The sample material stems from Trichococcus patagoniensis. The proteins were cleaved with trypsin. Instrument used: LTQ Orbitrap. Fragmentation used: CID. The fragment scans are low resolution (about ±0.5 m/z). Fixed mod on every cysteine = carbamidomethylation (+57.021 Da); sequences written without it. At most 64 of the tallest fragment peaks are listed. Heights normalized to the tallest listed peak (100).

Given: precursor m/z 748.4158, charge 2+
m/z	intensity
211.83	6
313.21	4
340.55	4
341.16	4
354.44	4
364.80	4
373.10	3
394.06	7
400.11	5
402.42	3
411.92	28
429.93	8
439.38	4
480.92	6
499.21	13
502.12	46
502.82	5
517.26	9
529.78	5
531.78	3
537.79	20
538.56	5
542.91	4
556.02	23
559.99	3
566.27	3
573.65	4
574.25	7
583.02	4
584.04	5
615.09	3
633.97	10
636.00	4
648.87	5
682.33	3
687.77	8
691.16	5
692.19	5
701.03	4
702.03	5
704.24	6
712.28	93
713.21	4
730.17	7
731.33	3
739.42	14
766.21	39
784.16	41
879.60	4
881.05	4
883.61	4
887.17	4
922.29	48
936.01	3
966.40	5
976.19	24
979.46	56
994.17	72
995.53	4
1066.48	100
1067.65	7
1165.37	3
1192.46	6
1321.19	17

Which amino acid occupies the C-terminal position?
R, arginine.

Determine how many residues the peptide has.
15 residues.

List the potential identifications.
1) TGATVSGPIPLPTER (99%)

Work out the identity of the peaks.
- 1066.48: y10
- 712.28: y6
- 994.17: b11
- 979.46: y9
- 922.29: y8
- 502.12: y4
- 784.16: b9
- 766.21: b9-H2O
- 411.92: b5-H2O
- 976.19: b11-H2O
- 556.02: b7-H2O
- 739.42: prec-H2O^2
- 499.21: b6-H2O
- 633.97: y12^2
- 517.26: b6
- 429.93: b5
- 574.25: b7
- 1067.65: y10+i
- 1192.46: b13
- 211.83: b3-H2O
- 966.40: a11
- 713.21: y6+i
- 313.21: b4-H2O
- 615.09: y5

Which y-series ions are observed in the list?
y4, y5, y6, y8, y9, y10 and y12.

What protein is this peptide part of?
Small ribosomal subunit protein uS10 (rpsJ, A0A2T5IPA1), residues 32 to 46.